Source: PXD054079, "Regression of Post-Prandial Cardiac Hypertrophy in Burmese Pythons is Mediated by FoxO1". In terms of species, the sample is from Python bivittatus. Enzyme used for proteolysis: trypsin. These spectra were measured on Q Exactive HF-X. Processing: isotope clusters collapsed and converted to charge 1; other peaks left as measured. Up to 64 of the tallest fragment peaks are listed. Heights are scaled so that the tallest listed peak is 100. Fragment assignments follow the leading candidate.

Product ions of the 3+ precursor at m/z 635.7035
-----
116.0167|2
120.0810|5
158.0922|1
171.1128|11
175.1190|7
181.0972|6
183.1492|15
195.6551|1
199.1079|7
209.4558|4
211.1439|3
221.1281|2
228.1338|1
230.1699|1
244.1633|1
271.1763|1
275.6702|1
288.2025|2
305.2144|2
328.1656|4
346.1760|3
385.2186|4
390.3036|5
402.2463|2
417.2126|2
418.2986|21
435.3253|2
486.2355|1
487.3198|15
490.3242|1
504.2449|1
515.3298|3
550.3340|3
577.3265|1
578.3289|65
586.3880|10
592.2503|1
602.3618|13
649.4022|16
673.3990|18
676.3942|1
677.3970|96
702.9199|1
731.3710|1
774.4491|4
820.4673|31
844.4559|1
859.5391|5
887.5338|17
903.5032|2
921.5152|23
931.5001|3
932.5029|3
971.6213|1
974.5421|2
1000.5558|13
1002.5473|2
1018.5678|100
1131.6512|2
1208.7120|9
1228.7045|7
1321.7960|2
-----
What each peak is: y1 +R = 175.12, y2 +L = 288.20, y3 +N = 402.25, y4 +L = 515.33, y5 +S = 602.36, y6 +A = 673.40, y7 +F = 820.47, y8 +T = 921.52, y9 +P = 1018.57, y10 +I = 1131.65, y11 +P = 1228.70, b1 +(tmtpro)-I = 418.30, b2 +C(cam) = 578.33, b3 +V = 677.40, b4 +P = 774.45, b5 +I = 887.53, y1-17 = 158.09, y2-17 = 271.18, y3-17 = 385.22, y8-18 = 903.50, y9-18 = 1000.56, a1 = 390.30, a2 = 550.33, a3 = 649.40, a5 = 859.54, internal PT-28 = 171.11, internal PT-18 = 181.10, internal PI-28 = 183.15, internal PT = 199.11, internal PI = 211.14, internal LN = 228.13, internal PTF-18 = 328.17, internal PTF = 346.18, internal PTFA = 417.21, internal PTFAS = 504.24, F immonium = 120.08, cleaved tag = 305.21
Suggested sequence: (tmtpro)-IC(cam)VPIPTFASLNLR, probability 0.99
Mods: a TMTpro tag on the N-terminus and carbamidomethylation on C2 | Formula: C81[13C]7H146N20[15N]2O22S | Precursor mass error: +0.4 ppm | Share of listed intensity explained: 88% | Backbone bonds with an ion: 13 of 13 | From protein: Vimentin (VIM, A0A9F2NGZ5) | Order not shown by the fragments: none